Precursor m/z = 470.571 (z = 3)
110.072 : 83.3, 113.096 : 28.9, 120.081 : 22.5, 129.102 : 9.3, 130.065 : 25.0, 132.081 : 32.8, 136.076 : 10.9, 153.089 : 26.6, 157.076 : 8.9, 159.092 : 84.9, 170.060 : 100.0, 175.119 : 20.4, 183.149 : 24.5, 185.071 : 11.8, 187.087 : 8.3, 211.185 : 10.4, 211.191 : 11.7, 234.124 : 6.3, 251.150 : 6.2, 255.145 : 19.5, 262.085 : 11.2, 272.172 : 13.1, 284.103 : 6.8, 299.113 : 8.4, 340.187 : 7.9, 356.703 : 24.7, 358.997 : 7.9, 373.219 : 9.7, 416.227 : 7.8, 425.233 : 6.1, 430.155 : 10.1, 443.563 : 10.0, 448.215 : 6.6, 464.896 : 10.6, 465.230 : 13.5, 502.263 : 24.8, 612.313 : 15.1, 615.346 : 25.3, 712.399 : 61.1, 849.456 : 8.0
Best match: WNM[Oxidation]LHPLETPR (confidence 99%)
Modifications: oxidation on M3; Formula: C63H96N18O17S; Matched intensity: 56%; Cleavages seen: 8 of 10; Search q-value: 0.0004; Observed mass: 1408.691 Da
Explained peaks:
110.072 : 83.3 (H immonium), 113.096 : 28.9 (unknown), 120.081 : 22.5 (unknown), 129.102 : 9.3 (unknown), 130.065 : 25.0 (unknown), 132.081 : 32.8 (unknown), 136.076 : 10.9 (unknown), 153.089 : 26.6 (unknown), 157.076 : 8.9 (unknown), 159.092 : 84.9 (W immonium), 170.060 : 100.0 (unknown), 175.119 : 20.4 (y1), 183.149 : 24.5 (unknown), 185.071 : 11.8 (unknown), 187.087 : 8.3 (unknown), 211.185 : 10.4 (unknown), 211.191 : 11.7 (unknown), 234.124 : 6.3 (unknown), 251.150 : 6.2 (internal LH), 255.145 : 19.5 (y2-NH3), 262.085 : 11.2 (internal NM[Oxidation]), 272.172 : 13.1 (y2), 284.103 : 6.8 (b2-NH3), 299.113 : 8.4 (unknown), 340.187 : 7.9 (internal PLE), 356.703 : 24.7 (y6^2), 358.997 : 7.9 (unknown), 373.219 : 9.7 (y3), 416.227 : 7.8 (y7-H2O^2), 425.233 : 6.1 (y7^2), 430.155 : 10.1 (b3-H2O), 443.563 : 10.0 (unknown), 448.215 : 6.6 (unknown), 464.896 : 10.6 (precursor-NH3^3), 465.230 : 13.5 (precursor-NH3^3 13C), 502.263 : 24.8 (y4), 612.313 : 15.1 (y10^2), 615.346 : 25.3 (y5), 712.399 : 61.1 (y6), 849.456 : 8.0 (y7)

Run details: Species of origin: Escherichia coli. Conditions of this sample: strain: K-12 BW25113; material: cell lysate (soluble high molecular weight proteome); treatment: crosslinked with disuccinimidyl suberate; extract: SEC fractions pooled, SCX and hSAX fractionation; fraction: SCX 18, hSAX 10. Peptides were produced with trypsin as the protease. Instrument | Q Exactive.